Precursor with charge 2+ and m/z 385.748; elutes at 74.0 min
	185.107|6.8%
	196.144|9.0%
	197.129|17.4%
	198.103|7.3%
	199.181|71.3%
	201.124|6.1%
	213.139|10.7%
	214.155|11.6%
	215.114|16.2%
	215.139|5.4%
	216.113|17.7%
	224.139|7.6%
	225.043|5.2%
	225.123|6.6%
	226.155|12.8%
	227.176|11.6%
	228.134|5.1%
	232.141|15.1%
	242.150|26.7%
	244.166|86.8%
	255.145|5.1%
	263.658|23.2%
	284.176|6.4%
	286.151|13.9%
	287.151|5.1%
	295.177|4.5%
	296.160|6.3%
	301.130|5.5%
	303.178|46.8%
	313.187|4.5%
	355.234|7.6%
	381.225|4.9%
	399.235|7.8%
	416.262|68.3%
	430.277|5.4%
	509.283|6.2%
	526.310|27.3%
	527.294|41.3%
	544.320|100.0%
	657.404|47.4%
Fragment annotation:
232.141: y2
303.178: y3
416.262: y4
544.320: y5
657.404: y6
227.176: b2
355.234: b3
215.114: y2-NH3
286.151: y3-NH3
399.235: y4-NH3
527.294: y5-NH3
199.181: a2
214.155: LQ-CO internal
242.150: LQ internal
313.187: QLA internal
Suggested sequence: ILQLAGR [99%]
PTMs: none; Formula: C34H63N11O9; Matched intensity: 62%; Bond coverage: 5 of 6; Order taken from the database: G6-R7

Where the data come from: Material from Chlorobaculum tepidum TLS was analysed. Recorded for this sample: material: whole cell lysate; time: 20 hours post incubation. Proteins were cut into peptides with trypsin. Note that fragmentation was by HCD.